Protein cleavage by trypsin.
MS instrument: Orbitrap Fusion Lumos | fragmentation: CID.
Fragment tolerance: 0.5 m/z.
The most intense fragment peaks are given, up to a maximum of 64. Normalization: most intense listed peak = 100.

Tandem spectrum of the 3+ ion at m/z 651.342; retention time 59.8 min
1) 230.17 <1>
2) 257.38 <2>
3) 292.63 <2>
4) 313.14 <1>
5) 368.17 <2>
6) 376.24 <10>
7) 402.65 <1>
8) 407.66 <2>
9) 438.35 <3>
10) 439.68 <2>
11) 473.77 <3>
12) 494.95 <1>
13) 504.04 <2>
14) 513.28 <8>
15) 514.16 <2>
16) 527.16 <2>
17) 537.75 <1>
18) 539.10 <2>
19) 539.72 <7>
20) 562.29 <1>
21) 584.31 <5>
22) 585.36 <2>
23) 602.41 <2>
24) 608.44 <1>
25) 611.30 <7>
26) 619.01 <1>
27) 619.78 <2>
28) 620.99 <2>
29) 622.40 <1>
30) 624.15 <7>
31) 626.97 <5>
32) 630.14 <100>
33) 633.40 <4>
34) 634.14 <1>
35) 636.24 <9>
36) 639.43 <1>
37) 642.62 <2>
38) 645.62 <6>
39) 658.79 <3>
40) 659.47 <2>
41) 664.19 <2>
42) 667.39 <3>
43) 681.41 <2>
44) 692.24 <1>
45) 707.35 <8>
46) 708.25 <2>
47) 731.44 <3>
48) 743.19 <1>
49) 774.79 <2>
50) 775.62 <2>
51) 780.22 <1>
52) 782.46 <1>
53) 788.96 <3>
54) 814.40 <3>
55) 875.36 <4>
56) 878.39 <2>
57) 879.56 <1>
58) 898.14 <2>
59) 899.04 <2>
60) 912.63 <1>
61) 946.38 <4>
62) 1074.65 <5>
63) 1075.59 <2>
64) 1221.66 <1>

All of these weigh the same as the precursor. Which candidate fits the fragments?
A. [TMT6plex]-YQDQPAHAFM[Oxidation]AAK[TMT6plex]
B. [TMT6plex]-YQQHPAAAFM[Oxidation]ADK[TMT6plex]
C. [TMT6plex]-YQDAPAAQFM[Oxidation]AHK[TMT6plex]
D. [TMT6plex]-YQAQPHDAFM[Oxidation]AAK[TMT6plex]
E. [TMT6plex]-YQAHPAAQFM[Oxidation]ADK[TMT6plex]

[TMT6plex]-YQDAPAAQFM[Oxidation]AHK[TMT6plex], option C.

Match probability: 99%
Fragment annotation: 376.24 [y_1+], 636.24 [b_3+], 513.28 [y_2+], 707.35 [b_4+], 539.72 [y_7++], 611.30 [b_9++], 584.31 [y_3+], 875.36 [b_6+], 946.38 [b_7+], 473.77 [b_7++], 438.35 [b_6++], 788.96 [b_12++], 658.79 [y_10++], 731.44 [y_4+], 602.41 [b_9-H2O++], 878.39 [y_5+], 708.25 [b_4+ M+1], 514.16 [y_2+ M+1], 585.36 [y_3+ M+1], 879.56 [y_5+ M+1]